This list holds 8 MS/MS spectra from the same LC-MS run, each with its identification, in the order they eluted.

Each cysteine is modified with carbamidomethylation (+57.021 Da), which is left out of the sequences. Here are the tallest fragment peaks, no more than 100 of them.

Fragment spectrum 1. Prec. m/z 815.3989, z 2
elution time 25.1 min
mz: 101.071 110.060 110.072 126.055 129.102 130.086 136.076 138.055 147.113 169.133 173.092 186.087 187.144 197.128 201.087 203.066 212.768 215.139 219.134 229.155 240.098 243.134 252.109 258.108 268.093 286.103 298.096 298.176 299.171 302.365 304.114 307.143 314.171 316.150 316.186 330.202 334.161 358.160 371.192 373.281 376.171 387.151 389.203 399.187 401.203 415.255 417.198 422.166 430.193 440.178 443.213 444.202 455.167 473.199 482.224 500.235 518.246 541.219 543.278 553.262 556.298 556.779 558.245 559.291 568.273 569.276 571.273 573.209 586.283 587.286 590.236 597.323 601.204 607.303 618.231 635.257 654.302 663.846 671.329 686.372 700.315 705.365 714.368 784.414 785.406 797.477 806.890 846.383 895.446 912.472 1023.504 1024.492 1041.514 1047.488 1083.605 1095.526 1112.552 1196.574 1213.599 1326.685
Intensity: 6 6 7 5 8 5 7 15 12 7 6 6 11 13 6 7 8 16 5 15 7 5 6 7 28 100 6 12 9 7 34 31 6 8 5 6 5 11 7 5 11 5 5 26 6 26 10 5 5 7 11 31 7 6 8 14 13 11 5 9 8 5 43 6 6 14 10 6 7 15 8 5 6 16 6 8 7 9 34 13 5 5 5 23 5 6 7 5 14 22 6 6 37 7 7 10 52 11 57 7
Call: DSTLTAEQIINHCK
Assignment confidence: almost certain
Next best: none
Calculated mass: 1628.7828 Da; Share of listed intensity explained: 67%; Cleavages seen: 12 of 13
Peak identities:
imm Q	101.071
imm H	110.072
y1-H2O	129.102
y1-NH3	130.086
y1	147.113
int. TA	173.092
int. TL-CO	187.144
int. TL-H2O	197.128
int. AE	201.087
b2	203.066
int. TL	215.139
int. EQ-H2O	240.098
int. NH	252.109
int. EQ	258.108
b3-H2O	286.103
int. HC	298.096
int. TLT-H2O	298.176
b3	304.114
y2	307.143
int. TLT	316.186
int. EQI	371.192
a4	389.203
b4-H2O	399.187
b4	417.198
int. TAEQ	430.193
y3	444.202
b5-H2O	500.235
b5	518.246
y4-NH3	541.219
y9++	556.779
y4	558.245
b6-H2O	571.273
y10++	607.303
y5-NH3	654.302
y11++	663.846
y5	671.329
b7-H2O	700.315
y12-H2O++	705.365
y12++	714.368
y6	784.414
precursor-NH3++	806.890
b8	846.383
y7-NH3	895.446
y7	912.472
y8-H2O	1023.504
y8-NH3	1024.492
y8	1041.514
y9-NH3	1095.526
y9	1112.552
y10-NH3	1196.574
y10	1213.599
y11	1326.685

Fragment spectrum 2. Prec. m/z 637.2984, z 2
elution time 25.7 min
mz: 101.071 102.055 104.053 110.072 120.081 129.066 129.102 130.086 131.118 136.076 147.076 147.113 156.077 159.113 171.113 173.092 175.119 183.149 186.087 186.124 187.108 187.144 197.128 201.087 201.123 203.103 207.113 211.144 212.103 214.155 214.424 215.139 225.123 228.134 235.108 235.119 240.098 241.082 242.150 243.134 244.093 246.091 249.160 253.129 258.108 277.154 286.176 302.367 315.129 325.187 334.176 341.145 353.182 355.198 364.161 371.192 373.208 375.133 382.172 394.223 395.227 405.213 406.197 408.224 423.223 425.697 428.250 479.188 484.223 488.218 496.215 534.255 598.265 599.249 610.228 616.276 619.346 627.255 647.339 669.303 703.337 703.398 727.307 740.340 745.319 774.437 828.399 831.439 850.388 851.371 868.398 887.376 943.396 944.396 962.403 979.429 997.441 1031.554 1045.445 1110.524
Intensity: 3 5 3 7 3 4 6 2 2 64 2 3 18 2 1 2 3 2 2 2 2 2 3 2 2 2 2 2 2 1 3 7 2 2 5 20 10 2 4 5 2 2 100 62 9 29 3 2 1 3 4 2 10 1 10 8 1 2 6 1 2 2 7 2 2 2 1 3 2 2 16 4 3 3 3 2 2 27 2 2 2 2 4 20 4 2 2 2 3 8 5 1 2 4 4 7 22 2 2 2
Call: YIEQLMNEPH
Assignment confidence: almost certain
Next best: none
Calculated mass: 1272.5809 Da; Share of listed intensity explained: 79%; Cleavages seen: 9 of 9
Peak identities:
imm Q	101.071
imm E	102.055
imm M	104.053
imm H	110.072
imm Y	136.076
y1	156.077
int. QL-CO	214.155
int. IE-CO	215.139
int. IE-H2O	225.123
y2-H2O	235.119
int. EQ-H2O	240.098
int. QL	242.150
int. IE	243.134
int. NE	244.093
int. MN	246.091
a2	249.160
y2	253.129
int. EQ	258.108
b2	277.154
int. NEP	341.145
int. IEQ-H2O	353.182
y3-H2O	364.161
int. IEQ	371.192
int. MNE	375.133
y3	382.172
b3	406.197
y7-H2O++	425.697
y4-NH3	479.188
int. LMNE	488.218
y4	496.215
b4	534.255
y5-NH3	610.228
a5	619.346
y5	627.255
b5	647.339
y6	740.340
y7-H2O	850.388
y7-NH3	851.371
y7	868.398
y8-H2O	979.429
y8	997.441
y9	1110.524

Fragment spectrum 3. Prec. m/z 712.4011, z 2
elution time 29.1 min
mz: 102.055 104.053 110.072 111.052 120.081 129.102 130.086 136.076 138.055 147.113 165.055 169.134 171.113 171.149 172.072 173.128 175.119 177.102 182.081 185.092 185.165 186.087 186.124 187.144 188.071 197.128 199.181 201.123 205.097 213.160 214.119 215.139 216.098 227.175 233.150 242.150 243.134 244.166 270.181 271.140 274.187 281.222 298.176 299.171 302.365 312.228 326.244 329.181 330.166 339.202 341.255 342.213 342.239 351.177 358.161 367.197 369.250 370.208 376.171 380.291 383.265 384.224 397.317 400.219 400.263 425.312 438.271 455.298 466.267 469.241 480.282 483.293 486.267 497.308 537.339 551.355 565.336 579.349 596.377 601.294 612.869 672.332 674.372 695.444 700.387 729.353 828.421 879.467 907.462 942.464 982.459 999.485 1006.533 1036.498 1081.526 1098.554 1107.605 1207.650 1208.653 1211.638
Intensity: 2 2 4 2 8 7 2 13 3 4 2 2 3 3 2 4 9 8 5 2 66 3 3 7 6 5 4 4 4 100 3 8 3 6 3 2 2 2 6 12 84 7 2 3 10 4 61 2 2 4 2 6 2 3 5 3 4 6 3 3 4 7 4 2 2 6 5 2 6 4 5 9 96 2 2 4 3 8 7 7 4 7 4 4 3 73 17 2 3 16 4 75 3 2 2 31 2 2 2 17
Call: VILVGNVGADPDVR
Assignment confidence: almost certain
Next best: none
Calculated mass: 1422.7831 Da; Share of listed intensity explained: 74%; Cleavages seen: 11 of 13
Peak identities:
int. GN	172.072
y1	175.119
a2	185.165
int. NV-CO	186.124
int. IL-CO	199.181
b2	213.160
int. NV	214.119
int. IL	227.175
int. LVG	270.181
int. VGN	271.140
y2	274.187
b3	326.244
int. VGNV	370.208
int. ILVG	383.265
int. LVGN	384.224
a4	397.317
b4	425.312
y4-NH3	469.241
y4	486.267
b6-NH3	579.349
b6	596.377
y5	601.294
y6	672.332
b7	695.444
y7	729.353
y8	828.421
y9	942.464
y10-NH3	982.459
y10	999.485
y11-NH3	1081.526
y11	1098.554
y12	1211.638

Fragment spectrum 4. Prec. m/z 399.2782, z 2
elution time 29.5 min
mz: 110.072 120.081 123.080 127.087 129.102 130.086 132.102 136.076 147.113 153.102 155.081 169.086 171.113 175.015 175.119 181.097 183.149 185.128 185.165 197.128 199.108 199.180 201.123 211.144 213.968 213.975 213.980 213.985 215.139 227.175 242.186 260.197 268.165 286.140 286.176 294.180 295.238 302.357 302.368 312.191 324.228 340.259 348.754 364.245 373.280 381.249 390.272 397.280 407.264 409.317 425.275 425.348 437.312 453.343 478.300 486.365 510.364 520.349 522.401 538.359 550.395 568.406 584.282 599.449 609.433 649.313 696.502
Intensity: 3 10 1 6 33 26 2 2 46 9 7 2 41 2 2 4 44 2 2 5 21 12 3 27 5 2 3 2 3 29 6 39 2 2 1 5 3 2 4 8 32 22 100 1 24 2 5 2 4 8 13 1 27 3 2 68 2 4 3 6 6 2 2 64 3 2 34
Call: TPILILK
Assignment confidence: highly likely
Next best: none
Calculated mass: 796.5422 Da; Share of listed intensity explained: 87%; Cleavages seen: 6 of 6
Peak identities:
y1-H2O	129.102
y1-NH3	130.086
y1	147.113
a2	171.113
b2-H2O	181.097
int. PI-CO	183.149
b2	199.108
int. IL-CO	199.180
int. PI	211.144
int. IL	227.175
y2-H2O	242.186
y2	260.197
b3-H2O	294.180
b3	312.191
int. PIL	324.228
int. ILI	340.259
y6++	348.754
y3	373.280
precursor-H2O++	390.272
a4	397.280
b4-H2O	407.264
b4	425.275
int. PILI	437.312
int. ILIL	453.343
y4	486.365
a5	510.364
b5-H2O	520.349
b5	538.359
int. PILIL	550.395
y5	599.449
y6	696.502

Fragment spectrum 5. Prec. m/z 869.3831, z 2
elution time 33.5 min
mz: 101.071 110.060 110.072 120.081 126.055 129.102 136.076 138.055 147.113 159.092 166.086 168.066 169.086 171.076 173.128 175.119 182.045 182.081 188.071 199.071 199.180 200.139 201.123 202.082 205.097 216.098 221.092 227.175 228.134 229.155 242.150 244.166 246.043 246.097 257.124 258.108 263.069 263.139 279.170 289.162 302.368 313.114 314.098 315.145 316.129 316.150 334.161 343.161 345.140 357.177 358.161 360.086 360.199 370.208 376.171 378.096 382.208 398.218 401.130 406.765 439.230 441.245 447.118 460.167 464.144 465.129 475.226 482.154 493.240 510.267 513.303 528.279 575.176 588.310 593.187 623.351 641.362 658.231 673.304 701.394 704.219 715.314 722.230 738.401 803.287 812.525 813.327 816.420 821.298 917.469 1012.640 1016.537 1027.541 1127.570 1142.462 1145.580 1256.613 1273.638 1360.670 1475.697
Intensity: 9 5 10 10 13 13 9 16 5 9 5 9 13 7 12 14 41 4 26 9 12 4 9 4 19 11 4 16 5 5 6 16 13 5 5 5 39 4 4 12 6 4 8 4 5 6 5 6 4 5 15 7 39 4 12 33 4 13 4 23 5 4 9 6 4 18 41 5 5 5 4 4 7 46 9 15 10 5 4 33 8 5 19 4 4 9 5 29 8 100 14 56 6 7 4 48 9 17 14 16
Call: DM[Oxidation]DSQEVTDILDANR
Assignment confidence: almost certain
Next best: none
Calculated mass: 1736.7523 Da; Share of listed intensity explained: 60%; Cleavages seen: 13 of 14
Peak identities:
imm Q	101.071
int. VT-CO	173.128
y1	175.119
b2-CH4SO	199.071
int. IL-CO	199.180
int. VT	201.123
int. SQ	216.098
int. IL	227.175
int. QE	258.108
b2	263.069
y2	289.162
b3-CH4SO	314.098
int. VTD	316.150
int. SQE	345.140
int. QEV	357.177
b3-H2O	360.086
y3	360.199
b3	378.096
b4-CH4SO	401.130
b4-H2O	447.118
int. DSQE	460.167
b4	465.129
y4	475.226
b5-H2O	575.176
y5	588.310
b5	593.187
b6-CH4SO	658.231
y6	701.394
b6-H2O	704.219
b6	722.230
b7-H2O	803.287
y7	816.420
b7	821.298
y8	917.469
y9	1016.537
y10-H2O	1127.570
y10	1145.580
y11-NH3	1256.613
y11	1273.638
y12	1360.670
y13	1475.697

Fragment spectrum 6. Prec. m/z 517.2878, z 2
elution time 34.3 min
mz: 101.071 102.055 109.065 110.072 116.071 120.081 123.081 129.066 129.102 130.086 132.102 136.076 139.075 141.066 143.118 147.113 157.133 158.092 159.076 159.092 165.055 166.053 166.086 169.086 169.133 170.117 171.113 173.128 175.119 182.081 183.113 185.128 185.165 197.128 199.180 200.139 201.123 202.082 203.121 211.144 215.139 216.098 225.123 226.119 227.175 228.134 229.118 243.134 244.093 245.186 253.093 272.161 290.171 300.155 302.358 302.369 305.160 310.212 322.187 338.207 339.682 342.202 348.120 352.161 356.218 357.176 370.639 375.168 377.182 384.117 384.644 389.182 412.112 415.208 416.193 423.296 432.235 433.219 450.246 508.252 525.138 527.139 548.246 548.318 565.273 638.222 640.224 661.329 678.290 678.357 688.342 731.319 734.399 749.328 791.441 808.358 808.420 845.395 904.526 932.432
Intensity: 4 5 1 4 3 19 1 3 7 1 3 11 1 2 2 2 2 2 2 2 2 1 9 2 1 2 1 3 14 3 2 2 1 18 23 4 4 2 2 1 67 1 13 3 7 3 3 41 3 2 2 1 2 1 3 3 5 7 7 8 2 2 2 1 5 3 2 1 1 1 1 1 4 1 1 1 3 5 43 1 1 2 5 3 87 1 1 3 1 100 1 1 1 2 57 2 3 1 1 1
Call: ELIIDQFR
Assignment confidence: almost certain
Next best: none
Calculated mass: 1032.5604 Da; Share of listed intensity explained: 75%; Cleavages seen: 7 of 7
Peak identities:
imm Q	101.071
a1	102.055
imm F	120.081
y1-NH3	158.092
y1	175.119
int. LI-CO	199.180
int. ID-CO	201.123
a2	215.139
int. DQ-CO	216.098
b2-H2O	225.123
int. LI	227.175
int. ID	229.118
b2	243.134
int. DQ	244.093
y2-NH3	305.160
y2	322.187
b3-H2O	338.207
y5++	339.682
int. IID	342.202
b3	356.218
int. IDQ	357.176
y3-H2O	432.235
y3-NH3	433.219
y3	450.246
y4-NH3	548.246
y4	565.273
y5-NH3	661.329
y5	678.357
y6	791.441
y7	904.526

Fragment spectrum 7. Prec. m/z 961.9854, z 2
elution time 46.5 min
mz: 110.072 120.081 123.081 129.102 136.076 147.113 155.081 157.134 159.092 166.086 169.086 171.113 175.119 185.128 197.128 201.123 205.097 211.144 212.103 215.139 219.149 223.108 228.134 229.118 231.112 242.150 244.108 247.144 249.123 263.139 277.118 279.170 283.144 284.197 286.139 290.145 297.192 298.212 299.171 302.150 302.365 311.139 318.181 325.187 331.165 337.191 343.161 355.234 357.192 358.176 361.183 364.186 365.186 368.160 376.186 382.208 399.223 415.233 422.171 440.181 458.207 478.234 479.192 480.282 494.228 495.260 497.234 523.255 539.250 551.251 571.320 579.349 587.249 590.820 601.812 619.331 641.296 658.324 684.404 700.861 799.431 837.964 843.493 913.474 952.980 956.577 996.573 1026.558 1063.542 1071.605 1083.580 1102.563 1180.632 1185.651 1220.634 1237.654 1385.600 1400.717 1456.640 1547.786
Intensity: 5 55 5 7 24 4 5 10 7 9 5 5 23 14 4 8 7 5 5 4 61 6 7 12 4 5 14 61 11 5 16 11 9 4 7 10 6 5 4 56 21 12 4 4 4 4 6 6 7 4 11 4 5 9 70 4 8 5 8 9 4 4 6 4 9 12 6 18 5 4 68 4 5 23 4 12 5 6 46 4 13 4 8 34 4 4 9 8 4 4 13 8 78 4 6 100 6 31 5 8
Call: FVEFYGPGLNDLPLADR
Assignment confidence: almost certain
Next best: none
Calculated mass: 1921.9574 Da; Share of listed intensity explained: 73%; Cleavages seen: 14 of 16
Peak identities:
imm F	120.081
imm Y	136.076
int. GP	155.081
int. LA-CO	157.134
int. GL	171.113
y1	175.119
int. LA	185.128
int. VE-CO	201.123
int. LP	211.144
int. GPG	212.103
a2	219.149
int. LN	228.134
int. VE	229.118
b2	247.144
int. EF-CO	249.123
int. EF	277.118
int. FY-CO	283.144
y2	290.145
int. FY	311.139
int. GPGL	325.187
int. LND	343.161
b3-H2O	358.176
y3	361.183
int. FYG	368.160
b3	376.186
int. PGLN	382.208
int. EFY-H2O	422.171
int. EFY	440.181
a4	495.260
int. PGLND	497.234
b4	523.255
int. VEFY	539.250
y5	571.320
y11++	590.820
y12++	619.331
y6	684.404
y13++	700.861
y7	799.431
y8	913.474
precursor-H2O++	952.980
y9	1026.558
y10	1083.580
y11	1180.632
y12-NH3	1220.634
y12	1237.654
y13	1400.717
y14	1547.786

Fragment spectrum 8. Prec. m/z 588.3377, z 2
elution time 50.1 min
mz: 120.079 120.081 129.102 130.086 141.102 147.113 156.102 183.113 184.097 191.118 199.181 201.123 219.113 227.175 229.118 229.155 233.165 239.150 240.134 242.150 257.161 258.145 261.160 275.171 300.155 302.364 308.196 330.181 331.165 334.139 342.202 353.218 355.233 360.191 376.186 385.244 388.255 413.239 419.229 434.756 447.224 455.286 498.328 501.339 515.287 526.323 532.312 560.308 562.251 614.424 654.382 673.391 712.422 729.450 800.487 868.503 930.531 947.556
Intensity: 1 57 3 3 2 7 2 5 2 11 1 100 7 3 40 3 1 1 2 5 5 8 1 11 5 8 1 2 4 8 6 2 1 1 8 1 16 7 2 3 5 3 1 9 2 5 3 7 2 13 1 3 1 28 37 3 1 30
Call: DLFADLLLQK
Assignment confidence: almost certain
Next best: none
Calculated mass: 1174.6598 Da; Share of listed intensity explained: 87%; Cleavages seen: 8 of 9
Peak identities:
imm F	120.081
y1-H2O	129.102
y1-NH3	130.086
y1	147.113
int. FA-CO	191.118
int. LL-CO	199.181
a2	201.123
int. FA	219.113
int. LL	227.175
b2	229.118
int. LF-CO	233.165
int. LQ	242.150
y2-H2O	257.161
y2-NH3	258.145
int. LF	261.160
y2	275.171
int. ADL	300.155
int. FAD	334.139
int. DLL	342.202
int. LLQ	355.233
b3	376.186
y3	388.255
int. ADLL	413.239
a4	419.229
b4	447.224
int. DLLL	455.286
y4	501.339
b5	562.251
y5	614.424
y6-NH3	712.422
y6	729.450
y7	800.487
y8-NH3	930.531
y8	947.556

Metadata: Species: Legionella pneumophila. Proteolysis was carried out with trypsin. MS2 spectra: HCD, acquired on Q Exactive.